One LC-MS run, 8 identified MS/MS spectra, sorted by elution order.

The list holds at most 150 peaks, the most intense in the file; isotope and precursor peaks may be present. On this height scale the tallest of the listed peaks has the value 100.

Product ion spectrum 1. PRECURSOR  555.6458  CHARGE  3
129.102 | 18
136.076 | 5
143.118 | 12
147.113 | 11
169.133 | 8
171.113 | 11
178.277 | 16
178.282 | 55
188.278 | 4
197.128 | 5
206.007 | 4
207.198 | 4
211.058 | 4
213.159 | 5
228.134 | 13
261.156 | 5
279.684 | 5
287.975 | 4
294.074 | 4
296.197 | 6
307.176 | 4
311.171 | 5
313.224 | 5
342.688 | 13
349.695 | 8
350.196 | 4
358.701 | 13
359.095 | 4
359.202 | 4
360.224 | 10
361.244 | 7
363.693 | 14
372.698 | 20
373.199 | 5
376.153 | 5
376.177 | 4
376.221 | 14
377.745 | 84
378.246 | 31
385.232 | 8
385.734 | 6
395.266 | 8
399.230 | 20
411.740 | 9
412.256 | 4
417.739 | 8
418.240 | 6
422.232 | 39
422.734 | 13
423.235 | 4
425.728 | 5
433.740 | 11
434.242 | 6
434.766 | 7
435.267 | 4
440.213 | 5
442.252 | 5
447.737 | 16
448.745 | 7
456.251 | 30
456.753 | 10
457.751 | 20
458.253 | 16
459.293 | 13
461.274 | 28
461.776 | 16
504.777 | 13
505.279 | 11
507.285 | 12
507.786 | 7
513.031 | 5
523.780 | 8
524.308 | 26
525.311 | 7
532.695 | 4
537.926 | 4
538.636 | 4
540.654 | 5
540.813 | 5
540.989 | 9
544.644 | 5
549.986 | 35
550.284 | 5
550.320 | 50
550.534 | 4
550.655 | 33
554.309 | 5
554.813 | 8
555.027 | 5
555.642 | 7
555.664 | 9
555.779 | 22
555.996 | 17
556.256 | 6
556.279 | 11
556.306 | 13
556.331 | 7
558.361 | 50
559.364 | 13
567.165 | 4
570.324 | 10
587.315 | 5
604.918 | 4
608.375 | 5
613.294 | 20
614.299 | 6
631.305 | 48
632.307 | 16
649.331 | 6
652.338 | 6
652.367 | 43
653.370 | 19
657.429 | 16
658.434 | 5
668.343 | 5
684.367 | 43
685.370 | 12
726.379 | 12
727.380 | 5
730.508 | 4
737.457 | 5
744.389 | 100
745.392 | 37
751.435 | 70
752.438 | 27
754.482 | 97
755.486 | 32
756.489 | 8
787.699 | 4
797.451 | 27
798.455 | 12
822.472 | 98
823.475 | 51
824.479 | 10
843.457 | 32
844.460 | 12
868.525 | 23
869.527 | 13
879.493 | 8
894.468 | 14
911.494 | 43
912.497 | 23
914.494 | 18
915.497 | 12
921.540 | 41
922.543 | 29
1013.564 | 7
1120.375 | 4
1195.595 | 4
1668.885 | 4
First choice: KASEGGTIVAVQYTIK - 99%
Molecular formula: C74H125N19O24
Order taken from the database: K1-T7, T14-I15
Ions assigned:
129.102  y1-H2O
136.076  Y immonium
143.118  internal VA-CO
147.113  y1
171.113  internal VA
213.159  internal IV
228.134  internal VQ
361.244  y3
363.693  b8-H2O(2+)
372.698  b8(2+)
373.199  b8(2+)+i
376.221  y6(2+)
411.740  y7(2+)
422.232  b9(2+)
422.734  b9(2+)+i
423.235  b9(2+)+2i
457.751  b10(2+)
458.253  b10(2+)+i
461.274  y8(2+)
461.776  y8(2+)+i
507.285  b11(2+)
507.786  b11(2+)+i
524.308  y4
525.311  y4+i
555.642  parent(3+)
613.294  b7-H2O
614.299  b7-H2O+i
631.305  b7
632.307  b7+i
652.367  y5
653.370  y5+i
726.379  b8-H2O
727.380  b8-H2O+i
744.389  b8
745.392  b8+i
751.435  y6
752.438  y6+i
822.472  y7
823.475  y7+i
824.479  y7+2i
843.457  b9
844.460  b9+i
914.494  b10
915.497  b10+i
921.540  y8
922.543  y8+i
1013.564  b11

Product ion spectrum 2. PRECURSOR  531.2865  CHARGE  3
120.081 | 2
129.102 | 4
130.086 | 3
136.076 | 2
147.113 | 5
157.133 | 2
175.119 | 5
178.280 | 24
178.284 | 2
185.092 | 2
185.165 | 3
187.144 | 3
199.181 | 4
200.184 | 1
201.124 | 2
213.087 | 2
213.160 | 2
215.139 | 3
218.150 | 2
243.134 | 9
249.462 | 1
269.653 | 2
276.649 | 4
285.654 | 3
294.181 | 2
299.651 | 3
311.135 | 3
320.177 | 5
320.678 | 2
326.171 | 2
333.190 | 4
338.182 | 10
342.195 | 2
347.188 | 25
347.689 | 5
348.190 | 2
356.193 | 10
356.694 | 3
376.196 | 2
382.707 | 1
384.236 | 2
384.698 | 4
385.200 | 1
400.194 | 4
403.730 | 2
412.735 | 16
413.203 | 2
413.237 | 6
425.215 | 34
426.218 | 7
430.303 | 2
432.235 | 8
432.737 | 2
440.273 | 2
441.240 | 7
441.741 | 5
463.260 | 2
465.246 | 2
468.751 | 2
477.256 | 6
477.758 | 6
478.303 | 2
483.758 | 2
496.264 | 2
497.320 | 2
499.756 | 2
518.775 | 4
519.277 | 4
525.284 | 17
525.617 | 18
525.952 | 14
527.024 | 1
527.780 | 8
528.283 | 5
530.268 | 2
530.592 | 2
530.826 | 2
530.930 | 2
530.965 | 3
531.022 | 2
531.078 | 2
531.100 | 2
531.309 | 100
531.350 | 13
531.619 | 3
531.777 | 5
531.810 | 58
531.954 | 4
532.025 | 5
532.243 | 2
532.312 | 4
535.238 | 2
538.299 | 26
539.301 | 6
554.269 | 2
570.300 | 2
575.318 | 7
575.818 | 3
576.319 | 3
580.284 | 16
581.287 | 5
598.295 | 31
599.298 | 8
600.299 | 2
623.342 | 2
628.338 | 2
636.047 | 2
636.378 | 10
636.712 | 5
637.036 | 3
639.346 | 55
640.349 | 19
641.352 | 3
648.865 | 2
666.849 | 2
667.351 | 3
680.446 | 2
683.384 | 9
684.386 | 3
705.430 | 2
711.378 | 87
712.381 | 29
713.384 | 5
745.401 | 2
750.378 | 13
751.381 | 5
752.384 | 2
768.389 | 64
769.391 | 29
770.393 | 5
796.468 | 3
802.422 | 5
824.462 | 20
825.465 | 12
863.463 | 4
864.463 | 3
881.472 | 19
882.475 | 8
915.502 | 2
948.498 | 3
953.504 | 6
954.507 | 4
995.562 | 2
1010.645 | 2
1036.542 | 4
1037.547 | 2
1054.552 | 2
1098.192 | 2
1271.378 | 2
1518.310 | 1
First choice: RGEGPTLIETISYR - 99%
Molecular formula: C69H114N20O23
Order taken from the database: R1-G4, P5-T6
Ions assigned:
136.076  Y immonium
175.119  y1
187.144  internal TL-CO
201.124  internal IS
215.139  internal TL
243.134  internal IE
269.653  y4(2+)
299.651  b6(2+)
320.177  y5(2+)
320.678  y5(2+)+i
338.182  y2
347.188  b7-H2O(2+)
347.689  b7-H2O(2+)+i
348.190  b7-H2O(2+)+2i
356.193  b7(2+)
356.694  b7(2+)+i
384.698  y6(2+)
385.200  y6(2+)+i
400.194  b4
403.730  b8-H2O(2+)
412.735  b8(2+)
413.237  b8(2+)+i
425.215  y3
426.218  y3+i
432.235  y7-H2O(2+)
432.737  y7-H2O(2+)+i
441.240  y7(2+)
441.741  y7(2+)+i
477.256  b9(2+)
477.758  b9(2+)+i
518.775  b10-H2O(2+)
519.277  b10-H2O(2+)+i
525.284  parent-H2O(3+)
525.617  parent-H2O(3+)+i
525.952  parent-H2O(3+)+2i
527.780  b10(2+)
528.283  b10(2+)+i
538.299  y4
539.301  y4+i
570.300  a6
575.318  b11-H2O(2+)
575.818  b11-H2O(2+)+i
576.319  b11-H2O(2+)+2i
580.284  b6-H2O
581.287  b6-H2O+i
598.295  b6
599.298  b6+i
600.299  b6+2i
639.346  y5
640.349  y5+i
641.352  y5+2i
683.384  a7
684.386  a7+i
711.378  b7
712.381  b7+i
713.384  b7+2i
750.378  y6-H2O
751.381  y6-H2O+i
752.384  y6-H2O+2i
768.389  y6
769.391  y6+i
770.393  y6+2i
796.468  a8
824.462  b8
825.465  b8+i
863.463  y7-H2O
864.463  y7-H2O+i
881.472  y7
882.475  y7+i
953.504  b9
954.507  b9+i
1036.542  b10-H2O
1037.547  b10-H2O+i
1054.552  b10

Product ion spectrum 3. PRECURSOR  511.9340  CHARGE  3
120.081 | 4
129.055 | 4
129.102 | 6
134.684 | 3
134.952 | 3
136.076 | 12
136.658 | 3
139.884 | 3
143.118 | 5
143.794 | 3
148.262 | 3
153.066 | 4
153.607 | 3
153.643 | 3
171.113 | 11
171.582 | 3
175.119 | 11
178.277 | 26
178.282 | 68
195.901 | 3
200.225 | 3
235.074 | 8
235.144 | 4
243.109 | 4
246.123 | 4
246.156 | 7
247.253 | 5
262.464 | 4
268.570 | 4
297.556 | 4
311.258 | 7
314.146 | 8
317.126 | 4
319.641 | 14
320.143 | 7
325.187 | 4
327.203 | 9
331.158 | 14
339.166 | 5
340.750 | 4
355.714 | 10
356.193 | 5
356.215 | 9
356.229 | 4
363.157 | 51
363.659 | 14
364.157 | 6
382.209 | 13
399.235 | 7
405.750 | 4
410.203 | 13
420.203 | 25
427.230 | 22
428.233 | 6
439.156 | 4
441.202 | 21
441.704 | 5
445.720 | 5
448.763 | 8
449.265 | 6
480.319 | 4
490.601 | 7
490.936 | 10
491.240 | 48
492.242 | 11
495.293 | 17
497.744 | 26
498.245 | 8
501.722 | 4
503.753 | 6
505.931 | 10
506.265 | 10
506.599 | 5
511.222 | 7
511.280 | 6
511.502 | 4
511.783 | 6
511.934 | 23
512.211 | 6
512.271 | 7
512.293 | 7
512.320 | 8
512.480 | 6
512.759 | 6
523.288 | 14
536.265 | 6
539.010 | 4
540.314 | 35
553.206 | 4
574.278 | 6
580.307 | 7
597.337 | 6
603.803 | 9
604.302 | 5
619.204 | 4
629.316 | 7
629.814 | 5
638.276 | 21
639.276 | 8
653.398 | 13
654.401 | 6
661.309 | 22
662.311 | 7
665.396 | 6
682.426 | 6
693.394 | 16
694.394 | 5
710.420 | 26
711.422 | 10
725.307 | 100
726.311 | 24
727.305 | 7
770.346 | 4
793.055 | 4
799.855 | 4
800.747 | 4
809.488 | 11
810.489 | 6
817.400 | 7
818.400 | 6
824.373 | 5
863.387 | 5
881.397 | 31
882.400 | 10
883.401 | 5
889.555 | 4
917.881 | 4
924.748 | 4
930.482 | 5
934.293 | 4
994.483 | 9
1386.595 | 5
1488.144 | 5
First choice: LGANAILGVSM[+15.9949]AC[+71.0371]AR - 90%
Ions assigned:
143.118  a2
171.113  b2
175.119  y1
235.074  internal SM[+15.9949]
243.109  internal GAN
246.123  y4(2+)
246.156  y2
314.146  internal GANA
317.126  internal AC[+71.0371]A
319.641  y5(2+)
320.143  y5(2+)+i
331.158  y6-CH4SO(2+)
339.166  b4-NH3
356.193  b4
363.157  y6(2+)
363.659  y6(2+)+i
364.157  y6(2+)+2i
399.235  a5
410.203  b5-NH3
420.203  y3
427.230  b5
428.233  b5+i
441.202  y8(2+)
441.704  y8(2+)+i
490.601  parent-CH4SO(3+)
490.936  parent-CH4SO(3+)+i
491.240  y4
492.242  y4+i
497.744  y9(2+)
498.245  y9(2+)+i
505.931  parent-H2O(3+)
506.265  parent-H2O(3+)+i
506.599  parent-H2O(3+)+2i
511.934  parent(3+)
512.271  parent(3+)+i
512.320  a6
523.288  b6-NH3
540.314  b6
574.278  y5-CH4SO
638.276  y5
639.276  y5+i
653.398  b7
654.401  b7+i
661.309  y6-CH4SO
662.311  y6-CH4SO+i
682.426  a8
693.394  b8-NH3
694.394  b8-NH3+i
710.420  b8
711.422  b8+i
725.307  y6
726.311  y6+i
809.488  b9
810.489  b9+i
817.400  y8-CH4SO
818.400  y8-CH4SO+i
824.373  y7
863.387  y8-H2O
881.397  y8
882.400  y8+i
883.401  y8+2i
930.482  y9-CH4SO
994.483  y9

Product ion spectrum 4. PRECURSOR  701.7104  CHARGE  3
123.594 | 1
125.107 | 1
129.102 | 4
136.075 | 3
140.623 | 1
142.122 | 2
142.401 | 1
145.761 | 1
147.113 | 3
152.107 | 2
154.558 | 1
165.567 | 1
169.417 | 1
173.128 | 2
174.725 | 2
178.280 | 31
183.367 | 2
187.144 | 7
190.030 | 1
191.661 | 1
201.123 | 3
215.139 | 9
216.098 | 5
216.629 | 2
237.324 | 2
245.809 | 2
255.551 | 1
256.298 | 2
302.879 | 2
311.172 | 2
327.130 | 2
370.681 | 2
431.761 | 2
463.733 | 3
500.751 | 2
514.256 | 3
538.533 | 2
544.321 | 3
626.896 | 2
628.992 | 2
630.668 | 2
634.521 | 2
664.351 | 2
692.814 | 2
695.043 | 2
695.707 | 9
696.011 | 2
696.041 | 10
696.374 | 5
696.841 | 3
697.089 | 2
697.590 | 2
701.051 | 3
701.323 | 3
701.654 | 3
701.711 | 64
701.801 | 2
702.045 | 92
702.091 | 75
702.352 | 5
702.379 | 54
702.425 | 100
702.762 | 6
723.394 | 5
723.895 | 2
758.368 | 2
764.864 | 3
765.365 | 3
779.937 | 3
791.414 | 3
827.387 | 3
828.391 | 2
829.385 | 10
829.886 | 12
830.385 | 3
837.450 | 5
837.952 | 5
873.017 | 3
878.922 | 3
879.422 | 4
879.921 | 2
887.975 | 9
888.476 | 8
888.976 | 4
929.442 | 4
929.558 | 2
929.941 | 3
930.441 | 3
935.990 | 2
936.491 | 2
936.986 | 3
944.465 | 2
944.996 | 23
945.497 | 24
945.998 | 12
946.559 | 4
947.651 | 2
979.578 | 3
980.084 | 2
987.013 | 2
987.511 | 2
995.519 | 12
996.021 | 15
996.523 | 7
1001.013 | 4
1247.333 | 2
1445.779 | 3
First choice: LTNTDITALKEEAEELGKK - 90%
Molecular formula: C90H155N23O34
Order taken from the database: T7-K18
Ions assigned:
129.102  y1-H2O
147.113  y1
187.144  a2
215.139  b2
311.172  b3-H2O
695.707  parent-H2O(3+)
696.041  parent-H2O(3+)+i
696.374  parent-H2O(3+)+2i
701.711  parent(3+)
702.045  parent(3+)+i
702.379  parent(3+)+2i
723.394  y13(2+)
723.895  y13(2+)+i
779.937  y14(2+)
837.450  y15(2+)
837.952  y15(2+)+i
887.975  y16(2+)
888.476  y16(2+)+i
888.976  y16(2+)+2i
935.990  y17-H2O(2+)
936.491  y17-H2O(2+)+i
936.986  y17-H2O(2+)+2i
944.996  y17(2+)
945.497  y17(2+)+i
945.998  y17(2+)+2i
987.013  y18-NH3(2+)
987.511  y18-NH3(2+)+i
995.519  y18(2+)
996.021  y18(2+)+i
996.523  y18(2+)+2i
1445.779  y13

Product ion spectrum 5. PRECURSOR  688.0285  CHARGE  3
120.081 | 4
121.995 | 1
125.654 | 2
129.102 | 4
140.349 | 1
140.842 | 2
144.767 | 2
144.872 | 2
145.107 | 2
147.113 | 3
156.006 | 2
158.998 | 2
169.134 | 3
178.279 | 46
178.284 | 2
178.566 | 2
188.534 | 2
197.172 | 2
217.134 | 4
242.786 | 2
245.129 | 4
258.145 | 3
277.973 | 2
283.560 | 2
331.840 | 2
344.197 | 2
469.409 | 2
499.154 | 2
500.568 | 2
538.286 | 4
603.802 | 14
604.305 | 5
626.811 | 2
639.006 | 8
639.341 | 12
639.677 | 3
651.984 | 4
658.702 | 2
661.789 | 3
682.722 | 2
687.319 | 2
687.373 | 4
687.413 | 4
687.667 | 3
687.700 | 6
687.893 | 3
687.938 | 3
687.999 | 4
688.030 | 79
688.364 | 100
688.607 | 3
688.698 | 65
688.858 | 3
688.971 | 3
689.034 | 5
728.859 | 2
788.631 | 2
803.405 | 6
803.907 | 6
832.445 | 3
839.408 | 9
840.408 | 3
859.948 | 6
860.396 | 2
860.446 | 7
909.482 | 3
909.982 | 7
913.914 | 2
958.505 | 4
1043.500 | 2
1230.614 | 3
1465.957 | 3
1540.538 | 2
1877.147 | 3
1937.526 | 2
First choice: FPVLNTSIDDKTDEVIQK - 90%
Molecular formula: C91H148N22O32
Order taken from the database: N5-D9, D10-K11, T12-Q17
Ions assigned:
120.081  F immonium
129.102  y1-H2O
147.113  y1
217.134  a2
245.129  b2
258.145  y2-NH3
344.197  b3
538.286  y9(2+)
639.006  y17(3+)
639.341  y17(3+)+i
639.677  y17(3+)+2i
688.030  parent(3+)
688.364  parent(3+)+i
688.698  parent(3+)+2i
689.034  parent(3+)+3i
803.405  y14(2+)
803.907  y14(2+)+i
832.445  y7
859.948  y15(2+)
860.446  y15(2+)+i
909.482  y16(2+)

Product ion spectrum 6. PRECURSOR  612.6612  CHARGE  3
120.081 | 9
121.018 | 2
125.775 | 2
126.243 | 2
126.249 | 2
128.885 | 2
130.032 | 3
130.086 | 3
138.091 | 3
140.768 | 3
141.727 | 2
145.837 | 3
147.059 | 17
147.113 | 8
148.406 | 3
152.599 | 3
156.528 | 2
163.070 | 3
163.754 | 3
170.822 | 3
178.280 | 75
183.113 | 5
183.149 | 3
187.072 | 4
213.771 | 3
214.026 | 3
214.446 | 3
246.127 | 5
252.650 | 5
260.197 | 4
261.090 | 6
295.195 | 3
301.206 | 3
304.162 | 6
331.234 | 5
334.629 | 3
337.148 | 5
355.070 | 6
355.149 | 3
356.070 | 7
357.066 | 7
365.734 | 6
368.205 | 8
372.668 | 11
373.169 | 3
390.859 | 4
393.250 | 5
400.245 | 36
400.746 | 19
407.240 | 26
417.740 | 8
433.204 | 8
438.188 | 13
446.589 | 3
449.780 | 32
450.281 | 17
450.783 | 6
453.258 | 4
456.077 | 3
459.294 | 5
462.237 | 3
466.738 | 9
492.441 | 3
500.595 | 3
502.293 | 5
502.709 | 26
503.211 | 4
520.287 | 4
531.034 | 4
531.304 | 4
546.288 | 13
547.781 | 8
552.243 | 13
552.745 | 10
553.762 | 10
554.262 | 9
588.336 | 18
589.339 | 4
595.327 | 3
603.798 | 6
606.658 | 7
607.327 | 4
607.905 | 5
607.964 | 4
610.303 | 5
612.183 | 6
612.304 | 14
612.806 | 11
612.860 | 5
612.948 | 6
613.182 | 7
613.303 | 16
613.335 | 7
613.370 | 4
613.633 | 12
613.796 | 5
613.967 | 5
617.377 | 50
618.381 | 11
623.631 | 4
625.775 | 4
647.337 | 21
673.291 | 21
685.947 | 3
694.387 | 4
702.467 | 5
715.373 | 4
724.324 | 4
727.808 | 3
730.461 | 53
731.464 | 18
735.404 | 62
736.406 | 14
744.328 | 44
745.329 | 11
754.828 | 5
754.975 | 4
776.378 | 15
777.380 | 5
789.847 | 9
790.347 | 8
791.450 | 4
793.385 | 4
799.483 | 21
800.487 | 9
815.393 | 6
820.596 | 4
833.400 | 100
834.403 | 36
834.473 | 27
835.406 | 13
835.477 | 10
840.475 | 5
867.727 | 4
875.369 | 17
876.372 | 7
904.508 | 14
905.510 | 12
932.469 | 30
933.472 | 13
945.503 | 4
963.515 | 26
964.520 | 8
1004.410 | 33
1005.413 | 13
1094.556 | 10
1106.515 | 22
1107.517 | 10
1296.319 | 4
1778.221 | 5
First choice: HGIVPIIC[+71.0371]VGETLEER - 90%
Ions assigned:
252.650  b5(2+)
304.162  y2
365.734  b7(2+)
407.240  b4
433.204  y3
466.738  y8(2+)
502.293  b9(2+)
546.288  y4
553.762  y9(2+)
554.262  y9(2+)+i
595.327  b11(2+)
606.658  parent-H2O(3+)
610.303  y10(2+)
617.377  b6
618.381  b6+i
647.337  y5
702.467  a7
715.373  y12(2+)
730.461  b7
731.464  b7+i
776.378  y6
777.380  y6+i
815.393  y7-H2O
833.400  y7
834.403  y7+i
835.406  y7+2i
904.508  b8
905.510  b8+i
932.469  y8
933.472  y8+i
1106.515  y9
1107.517  y9+i
Probably mixed in: ERTGNDAMEVFEQALK/3 at m/z 613.30, with y1 147.113, y2 260.197, y3 331.234, y4 459.294, y5 588.336, b6 673.291, y6 735.404, b7 744.328, y7 834.473, b8 875.369, y8 963.515, b9 1004.410, y9 1094.556

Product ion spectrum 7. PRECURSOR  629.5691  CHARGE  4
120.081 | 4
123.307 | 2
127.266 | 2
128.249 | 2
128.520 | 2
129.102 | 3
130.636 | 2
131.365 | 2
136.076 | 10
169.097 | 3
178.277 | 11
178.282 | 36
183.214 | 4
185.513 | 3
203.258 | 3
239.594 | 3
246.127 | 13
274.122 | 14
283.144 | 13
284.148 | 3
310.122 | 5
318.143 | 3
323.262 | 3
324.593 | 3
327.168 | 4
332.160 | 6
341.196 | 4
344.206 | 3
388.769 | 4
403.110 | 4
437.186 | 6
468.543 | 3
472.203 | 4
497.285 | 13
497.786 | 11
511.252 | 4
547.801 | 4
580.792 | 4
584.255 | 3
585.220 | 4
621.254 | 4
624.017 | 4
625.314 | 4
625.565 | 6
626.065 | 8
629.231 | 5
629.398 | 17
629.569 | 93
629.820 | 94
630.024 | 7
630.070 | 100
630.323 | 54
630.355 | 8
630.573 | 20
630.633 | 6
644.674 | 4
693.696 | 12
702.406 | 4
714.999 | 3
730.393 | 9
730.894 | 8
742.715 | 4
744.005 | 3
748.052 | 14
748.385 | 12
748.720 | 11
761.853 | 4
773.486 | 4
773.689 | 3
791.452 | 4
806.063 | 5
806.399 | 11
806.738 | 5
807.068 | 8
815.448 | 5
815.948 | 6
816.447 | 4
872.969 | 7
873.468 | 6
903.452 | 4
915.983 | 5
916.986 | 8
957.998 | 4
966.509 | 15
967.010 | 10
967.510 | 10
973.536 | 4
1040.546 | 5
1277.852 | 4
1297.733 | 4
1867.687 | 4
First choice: VC[+71.0371]YFTSNGITHIDYKDVDLLK - 90%
Ions assigned:
120.081  F immonium
129.102  y1-H2O
136.076  Y immonium
246.127  a2
274.122  b2
437.186  b3
497.285  y8(2+)
497.786  y8(2+)+i
584.255  b4
625.314  parent-NH3(4+)
625.565  parent-NH3(4+)+i
629.569  parent(4+)
629.820  parent(4+)+i
630.070  parent(4+)+2i
630.323  parent(4+)+3i
644.674  y17(3+)
693.696  y18(3+)
702.406  y6
714.999  b18(3+)
730.393  y12(2+)
730.894  y12(2+)+i
748.052  y19(3+)
748.385  y19(3+)+i
748.720  y19(3+)+2i
761.853  b13(2+)
806.063  y20(3+)
806.399  y20(3+)+i
806.738  y20(3+)+2i
807.068  y20(3+)+3i
815.448  y14(2+)
815.948  y14(2+)+i
816.447  y14(2+)+2i
915.983  y16(2+)
957.998  y17-NH3(2+)
966.509  y17(2+)
967.010  y17(2+)+i
967.510  y17(2+)+2i

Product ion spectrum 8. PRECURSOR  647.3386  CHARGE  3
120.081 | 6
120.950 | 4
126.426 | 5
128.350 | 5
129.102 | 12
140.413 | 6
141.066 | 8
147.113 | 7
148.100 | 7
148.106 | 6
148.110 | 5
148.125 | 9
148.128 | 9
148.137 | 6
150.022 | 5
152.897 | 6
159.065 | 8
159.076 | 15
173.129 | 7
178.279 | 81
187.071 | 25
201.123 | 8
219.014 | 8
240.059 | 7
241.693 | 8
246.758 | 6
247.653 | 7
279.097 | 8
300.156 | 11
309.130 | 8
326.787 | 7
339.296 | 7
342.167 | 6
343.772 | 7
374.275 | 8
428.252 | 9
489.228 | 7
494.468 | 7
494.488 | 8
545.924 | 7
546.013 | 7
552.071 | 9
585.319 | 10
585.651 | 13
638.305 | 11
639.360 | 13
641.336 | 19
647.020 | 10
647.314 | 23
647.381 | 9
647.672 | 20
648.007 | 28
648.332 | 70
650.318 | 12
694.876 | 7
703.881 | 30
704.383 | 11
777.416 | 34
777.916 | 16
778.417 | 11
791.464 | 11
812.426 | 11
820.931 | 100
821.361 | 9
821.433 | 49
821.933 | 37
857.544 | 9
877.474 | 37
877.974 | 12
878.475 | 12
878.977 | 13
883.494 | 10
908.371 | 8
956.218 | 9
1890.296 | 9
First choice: GEISFESDGIGDFVIVKK - 90%
Molecular formula: C88H138N20O29
Order taken from the database: G1-E2, S7-I15, V16-K17
Ions assigned:
120.081  F immonium
129.102  y1-H2O
147.113  y1
159.076  a2
173.129  internal IS-CO
187.071  b2
201.123  internal IS
300.156  b3
374.275  y3
585.319  y16(3+)
585.651  y16(3+)+i
639.360  y12(2+)
641.336  parent-H2O(3+)
694.876  y13-H2O(2+)
703.881  y13(2+)
704.383  y13(2+)+i
777.416  y14(2+)
777.916  y14(2+)+i
778.417  y14(2+)+2i
812.426  y15-NH3(2+)
820.931  y15(2+)
821.433  y15(2+)+i
821.933  y15(2+)+2i
877.474  y16(2+)
877.974  y16(2+)+i
878.475  y16(2+)+2i
878.977  y16(2+)+3i

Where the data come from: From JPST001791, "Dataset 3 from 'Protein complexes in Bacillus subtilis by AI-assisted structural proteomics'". Species sampled: Bacillus subtilis subsp. subtilis str. 168. Sample details: strain: 168; material: cells, soluble proteome; treatment: in-cell crosslinking with DSSO; extract: crosslinked peptides enriched by cation exchange and size exclusion chromatography. The enzyme used for digestion was trypsin. Instrument = Orbitrap Fusion Lumos.